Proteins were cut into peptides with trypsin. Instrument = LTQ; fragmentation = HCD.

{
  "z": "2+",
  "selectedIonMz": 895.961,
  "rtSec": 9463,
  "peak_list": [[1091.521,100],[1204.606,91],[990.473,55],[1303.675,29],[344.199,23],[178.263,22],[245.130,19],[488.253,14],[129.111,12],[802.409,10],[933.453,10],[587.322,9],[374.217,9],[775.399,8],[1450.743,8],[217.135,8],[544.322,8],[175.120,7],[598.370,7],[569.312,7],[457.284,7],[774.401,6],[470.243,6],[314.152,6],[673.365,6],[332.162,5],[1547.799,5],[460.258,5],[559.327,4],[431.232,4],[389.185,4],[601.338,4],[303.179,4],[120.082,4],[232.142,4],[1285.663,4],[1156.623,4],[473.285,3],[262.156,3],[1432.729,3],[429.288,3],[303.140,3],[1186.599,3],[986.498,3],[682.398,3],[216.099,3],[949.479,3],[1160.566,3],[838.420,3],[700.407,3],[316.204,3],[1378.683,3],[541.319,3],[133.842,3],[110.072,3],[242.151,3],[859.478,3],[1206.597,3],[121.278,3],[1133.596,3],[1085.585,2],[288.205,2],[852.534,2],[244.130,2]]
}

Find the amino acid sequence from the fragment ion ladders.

The 2+ precursor ion, m/z 895.961, has neutral mass 1789.907 Da.

For the y series, read from the C-terminus and start from water plus a proton (19.018):
y1 175.120: +156.102 = R
y2 232.142: +57.022 = G
y3 303.179: +71.037 = A
y4 374.217: +71.038 = A
y5 473.285: +99.068 = V
y6 544.322: +71.037 = A
y7 673.365: +129.043 = E
y8 802.409: +129.044 = E
y9 933.453: +131.044 = M
y10 990.473: +57.020 = G
y11 1091.521: +101.048 = T
y12 1204.606: +113.085 = L/I
y13 1303.675: +99.069 = V
y14 1450.743: +147.068 = F
y15 1547.799: +97.056 = P
From the last y ion to the intact peptide (MH+): 243.12 = possibly D + K, or G + W, or R + S

b series, N-terminal end first, starting from the mass of a proton (1.007):
b? 244.130: +243.123 = possibly D + K, or R + S
b? 488.253: +244.123 = possibly F + P, or L/I + M
b? 587.322: +99.069 = V
b? 700.407: +113.085 = L/I

What the steps support is [243.123 Da]PFVLTGMEEAVAAGR; they leave the rest open. L is written for L/I.

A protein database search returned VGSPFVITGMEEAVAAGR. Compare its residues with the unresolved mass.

VGS accounts for the 243.123 gap (calc. 243.122).
The whole peptide comes to 1789.903 Da, against 1789.907 measured.

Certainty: firm
Peak labels:
m/z 175.120: y1
m/z 232.142: y2
m/z 303.179: y3
m/z 374.217: y4
m/z 473.285: y5
m/z 544.322: y6
m/z 673.365: y7
m/z 802.409: y8
m/z 933.453: y9
m/z 990.473: y10
m/z 1091.521: y11
m/z 1204.606: y12
m/z 1303.675: y13
m/z 1450.743: y14
m/z 1547.799: y15
m/z 774.401: y15++
m/z 244.130: b3
m/z 488.253: b5
m/z 587.322: b6
m/z 700.407: b7
m/z 1186.599: y12-H2O
m/z 1285.663: y13-H2O
m/z 1432.729: y14-H2O
m/z 470.243: b5-H2O
m/z 569.312: b6-H2O
m/z 682.398: b7-H2O
m/z 460.258: a5
m/z 559.327: a6
m/z 217.135: int. PF-CO
m/z 242.151: int. AVA
m/z 245.130: int. PF
m/z 314.152: int. SPF-H2O
m/z 332.162: int. SPF
m/z 344.199: int. PFV
m/z 389.185: int. GSPF
m/z 431.232: int. SPFV
m/z 457.284: int. PFVI
m/z 120.082: imm(F)